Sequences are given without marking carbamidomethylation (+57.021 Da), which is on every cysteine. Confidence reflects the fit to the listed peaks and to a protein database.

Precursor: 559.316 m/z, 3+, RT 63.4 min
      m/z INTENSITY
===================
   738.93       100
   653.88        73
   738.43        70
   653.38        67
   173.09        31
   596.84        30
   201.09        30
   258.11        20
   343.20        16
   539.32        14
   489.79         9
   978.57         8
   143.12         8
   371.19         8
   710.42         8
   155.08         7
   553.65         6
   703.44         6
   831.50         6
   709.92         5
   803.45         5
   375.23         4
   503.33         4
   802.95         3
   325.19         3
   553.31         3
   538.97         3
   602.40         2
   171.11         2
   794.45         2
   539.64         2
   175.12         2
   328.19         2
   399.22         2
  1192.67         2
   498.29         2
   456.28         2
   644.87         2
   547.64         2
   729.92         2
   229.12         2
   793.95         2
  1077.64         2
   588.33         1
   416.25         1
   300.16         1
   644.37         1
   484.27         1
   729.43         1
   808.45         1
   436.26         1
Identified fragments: internal-GI-CO at 143.12; internal-GI at 171.11; a_2 at 173.09; y_1 at 175.12; b_2 at 201.09; internal-LD at 229.12; b_3 at 258.11; internal-EGI at 300.16; internal-LDV at 328.19; a_4 at 343.20; b_4 at 371.19; y_3 at 375.23; internal-GILD at 399.22; y_7++ at 416.25; a_5 at 456.28; b_5 at 484.27; y_8++ at 489.79; y_4 at 503.33; y_9++ at 539.32; parent-H2O+++ at 553.31; y_10++ at 596.84; y_5 at 602.40; y_11-H2O++ at 644.37; y_11-NH3++ at 644.87; y_11++ at 653.38; y_11++ isotope at 653.88; y_6 at 703.44; y_12++ at 709.92; y_12++ isotope at 710.42; y_13-H2O++ at 729.43; y_13-NH3++ at 729.92; y_13++ at 738.43; y_13++ isotope at 738.93; y_14-H2O++ at 793.95; y_14-H2O++ isotope at 794.45; y_14++ at 802.95; y_14++ isotope at 803.45; y_7 at 831.50; y_8 at 978.57; y_9 at 1077.64; y_10 at 1192.67
Call: AEGILDVFQTVKSLR [near certain]
Theoretical neutral mass: 1674.9305 Da

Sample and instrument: The sample analysed here came from Homo sapiens. Enzyme: trypsin. The method of fragmentation was HCD.